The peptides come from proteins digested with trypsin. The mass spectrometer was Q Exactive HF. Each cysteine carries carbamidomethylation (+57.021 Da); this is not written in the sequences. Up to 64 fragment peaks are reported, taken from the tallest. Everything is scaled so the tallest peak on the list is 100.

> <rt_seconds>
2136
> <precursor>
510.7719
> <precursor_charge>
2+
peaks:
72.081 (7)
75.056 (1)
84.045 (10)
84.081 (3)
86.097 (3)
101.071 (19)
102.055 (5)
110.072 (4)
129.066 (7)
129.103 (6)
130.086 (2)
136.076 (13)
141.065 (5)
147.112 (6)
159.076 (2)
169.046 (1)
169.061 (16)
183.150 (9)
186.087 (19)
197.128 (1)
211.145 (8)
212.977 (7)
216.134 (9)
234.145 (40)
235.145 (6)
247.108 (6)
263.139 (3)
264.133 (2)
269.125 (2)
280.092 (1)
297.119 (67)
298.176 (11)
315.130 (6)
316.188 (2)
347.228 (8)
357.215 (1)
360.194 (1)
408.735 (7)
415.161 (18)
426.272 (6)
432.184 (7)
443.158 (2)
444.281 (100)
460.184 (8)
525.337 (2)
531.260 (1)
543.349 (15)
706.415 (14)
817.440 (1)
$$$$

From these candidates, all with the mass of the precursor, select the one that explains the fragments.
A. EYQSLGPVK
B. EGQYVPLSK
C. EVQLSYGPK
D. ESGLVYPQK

Candidate B, EGQYVPLSK. Compare the matched b and y ions: 1 for A, 7 for B, 1 for C and 1 for D.

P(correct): 0.99
Ions assigned: immonium V (72.081), immonium E-H2O (84.045), immonium K-NH3 (84.081), immonium L/I (86.097), immonium Q (101.071), a1 (102.055), y1-H2O (129.103), y1-NH3 (130.086), immonium Y (136.076), y1 (147.112), a2 (159.076), b2-H2O (169.061), int. PL-CO (183.150), int. GQ (186.087), int. VP (197.128), int. PL (211.145), y2-H2O (216.134), y2 (234.145), int. YV-CO (235.145), int. YV (263.139), b3-H2O (297.119), int. PLS (298.176), b3 (315.130), y3 (347.228), int. YVP (360.194), y7-H2O++ (408.735), y4-H2O (426.272), y4 (444.281), b4-H2O (460.184), y5-H2O (525.337), y5 (543.349), y6 (706.415), y7-NH3 (817.440)